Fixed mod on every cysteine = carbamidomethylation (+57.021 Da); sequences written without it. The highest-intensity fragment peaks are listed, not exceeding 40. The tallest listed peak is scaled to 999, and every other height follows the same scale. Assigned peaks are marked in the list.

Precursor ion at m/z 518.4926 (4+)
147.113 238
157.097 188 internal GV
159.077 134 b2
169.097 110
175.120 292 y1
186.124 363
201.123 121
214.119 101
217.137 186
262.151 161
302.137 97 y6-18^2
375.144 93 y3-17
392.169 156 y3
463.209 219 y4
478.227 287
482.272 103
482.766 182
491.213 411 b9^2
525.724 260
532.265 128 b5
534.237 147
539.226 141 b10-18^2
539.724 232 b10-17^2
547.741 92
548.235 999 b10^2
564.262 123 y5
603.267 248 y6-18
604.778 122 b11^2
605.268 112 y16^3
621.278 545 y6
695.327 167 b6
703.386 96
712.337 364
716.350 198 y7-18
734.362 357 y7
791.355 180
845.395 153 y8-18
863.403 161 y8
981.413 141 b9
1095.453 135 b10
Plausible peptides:
  TGVHHYN[+0.9840]GNNIELGTACGR - 0.70
  TGVHHYNGN[+0.9840]NIELGTACGR - 0.25
Positional isomers that this scan does not fully resolve.
From protein: Large ribosomal subunit protein eL30 (rpl-30, Q9XWS4); Observed mass: 2069.941 Da

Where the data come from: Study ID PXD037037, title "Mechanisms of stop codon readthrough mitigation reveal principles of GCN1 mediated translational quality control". Organisms in this study: Caenorhabditis elegans and Homo sapiens. The study examines how metazoan cells clear proteins made by stop codon readthrough into the 3′UTR, involving the BAG6 chaperone complex and the ribosome collision sensor GCN1. Proteomics covers affinity pull-downs (GFP-Trap interactome and mRNA pull-down of a YFP reporter) from C. elegans and samples from human HEK293 cells. The sample was digested using trypsin. Run on Q Exactive HF, fragmented with HCD.